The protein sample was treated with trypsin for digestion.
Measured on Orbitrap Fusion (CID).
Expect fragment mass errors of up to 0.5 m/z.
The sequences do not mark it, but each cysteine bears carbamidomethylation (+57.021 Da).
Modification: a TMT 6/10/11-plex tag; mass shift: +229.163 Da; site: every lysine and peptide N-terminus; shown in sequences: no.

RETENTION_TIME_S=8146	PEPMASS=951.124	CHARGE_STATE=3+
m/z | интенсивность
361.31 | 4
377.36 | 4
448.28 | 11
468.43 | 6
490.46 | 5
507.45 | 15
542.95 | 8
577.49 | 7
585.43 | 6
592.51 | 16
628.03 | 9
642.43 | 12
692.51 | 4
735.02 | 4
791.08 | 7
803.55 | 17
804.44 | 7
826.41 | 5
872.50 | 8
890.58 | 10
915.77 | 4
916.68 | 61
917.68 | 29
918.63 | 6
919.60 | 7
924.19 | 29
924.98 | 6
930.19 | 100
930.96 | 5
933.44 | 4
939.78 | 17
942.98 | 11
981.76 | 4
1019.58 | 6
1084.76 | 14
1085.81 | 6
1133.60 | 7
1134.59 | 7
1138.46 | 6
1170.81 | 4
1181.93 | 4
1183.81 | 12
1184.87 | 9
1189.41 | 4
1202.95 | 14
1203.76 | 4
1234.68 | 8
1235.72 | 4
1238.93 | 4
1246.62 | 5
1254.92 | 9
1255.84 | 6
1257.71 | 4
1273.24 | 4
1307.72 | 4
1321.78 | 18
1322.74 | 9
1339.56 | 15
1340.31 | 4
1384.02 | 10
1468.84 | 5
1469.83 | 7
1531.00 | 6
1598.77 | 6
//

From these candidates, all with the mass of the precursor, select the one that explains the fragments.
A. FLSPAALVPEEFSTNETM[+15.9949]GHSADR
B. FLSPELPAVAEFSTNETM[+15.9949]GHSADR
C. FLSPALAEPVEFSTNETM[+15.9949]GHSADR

FLSPELPAVAEFSTNETM[+15.9949]GHSADR, option B.

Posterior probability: 0.99
Explained peaks: b(6) = 916.68, b(6) M+1 = 917.68, y(12) = 1321.78, b(5) = 803.55, b(9)^2 = 592.51, b(7)^2 = 507.45, b(23)^2 = 1339.56, b(20)^2 = 1202.95, b(8) = 1084.76, b(9) = 1183.81, y(6) = 642.43, y(4) = 448.28, b(11) = 1384.02, y(8) = 890.58, y(12) M+1 = 1322.74, b(10)^2 = 628.03, b(10) = 1254.92, b(9) M+1 = 1184.87, y(11) = 1234.68, y(8)-H2O = 872.50, y(10) = 1133.60, b(3) = 577.49, b(5) M+1 = 804.44, y(10) M+1 = 1134.59, y(9) = 1019.58, b(10) M+1 = 1255.84, y(5) = 585.43, b(8) M+1 = 1085.81, b(12) = 1531.00, y(13) = 1468.84, b(2) = 490.46, y(11) M+1 = 1235.72, y(13)^2 = 735.02, b(16)^2 = 981.76, y(22)^2 = 1181.93, b(1) = 377.36, y(3) = 361.31